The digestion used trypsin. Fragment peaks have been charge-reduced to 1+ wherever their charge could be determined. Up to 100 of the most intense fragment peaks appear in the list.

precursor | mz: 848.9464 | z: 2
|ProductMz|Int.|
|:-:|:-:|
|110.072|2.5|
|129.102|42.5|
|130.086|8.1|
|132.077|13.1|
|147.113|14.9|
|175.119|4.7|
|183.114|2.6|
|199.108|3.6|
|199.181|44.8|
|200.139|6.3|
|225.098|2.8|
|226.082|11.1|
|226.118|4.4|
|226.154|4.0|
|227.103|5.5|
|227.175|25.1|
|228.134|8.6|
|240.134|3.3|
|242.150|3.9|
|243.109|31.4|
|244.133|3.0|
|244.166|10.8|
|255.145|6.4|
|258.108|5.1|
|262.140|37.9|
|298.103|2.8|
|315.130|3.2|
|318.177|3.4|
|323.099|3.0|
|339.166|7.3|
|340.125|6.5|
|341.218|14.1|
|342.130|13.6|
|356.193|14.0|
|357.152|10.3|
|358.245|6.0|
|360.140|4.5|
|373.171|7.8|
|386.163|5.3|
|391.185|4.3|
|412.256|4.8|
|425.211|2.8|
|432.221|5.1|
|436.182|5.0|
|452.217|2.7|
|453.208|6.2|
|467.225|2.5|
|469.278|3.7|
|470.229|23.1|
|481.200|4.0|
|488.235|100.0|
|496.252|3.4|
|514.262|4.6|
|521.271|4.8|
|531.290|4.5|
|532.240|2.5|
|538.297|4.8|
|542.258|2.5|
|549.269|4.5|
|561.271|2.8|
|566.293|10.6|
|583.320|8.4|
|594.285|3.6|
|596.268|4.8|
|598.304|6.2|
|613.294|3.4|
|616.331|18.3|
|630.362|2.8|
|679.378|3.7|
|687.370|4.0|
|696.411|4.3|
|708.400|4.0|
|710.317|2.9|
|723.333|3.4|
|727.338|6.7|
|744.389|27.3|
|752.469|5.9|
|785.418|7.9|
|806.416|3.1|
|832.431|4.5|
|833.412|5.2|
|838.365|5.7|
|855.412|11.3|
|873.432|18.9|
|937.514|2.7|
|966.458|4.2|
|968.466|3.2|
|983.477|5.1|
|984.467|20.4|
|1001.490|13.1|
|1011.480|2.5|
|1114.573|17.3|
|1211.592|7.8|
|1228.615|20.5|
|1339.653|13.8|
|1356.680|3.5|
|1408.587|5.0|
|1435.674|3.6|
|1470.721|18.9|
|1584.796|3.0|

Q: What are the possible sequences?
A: ILNQNLQEGAKPEDK - confident

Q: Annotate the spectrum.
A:
y1-H2O: 129.10
y1-NH3: 130.09
y1: 147.11
int. PE-CO: 199.11
a2: 199.18
int. AK: 200.14
int. KP: 226.15
int. PE: 227.10
b2: 227.18
int. LN: 228.13
int. LQ: 242.15
int. NQ: 243.11
int. QE: 258.11
y2: 262.14
int. QEG: 315.13
b3: 341.22
int. PED: 342.13
int. LNQ: 356.19
int. NQN: 357.15
y3-H2O: 373.17
y3: 391.19
b4: 469.28
y4-H2O: 470.23
y4: 488.24
b5-NH3: 566.29
b5: 583.32
y5: 616.33
b6-NH3: 679.38
y6: 687.37
b6: 696.41
y7: 744.39
y8: 873.43
y9-H2O: 983.48
y9-NH3: 984.47
y9: 1001.49
y10: 1114.57
y11-NH3: 1211.59
y11: 1228.62
y12-NH3: 1339.65
y12: 1356.68
y13: 1470.72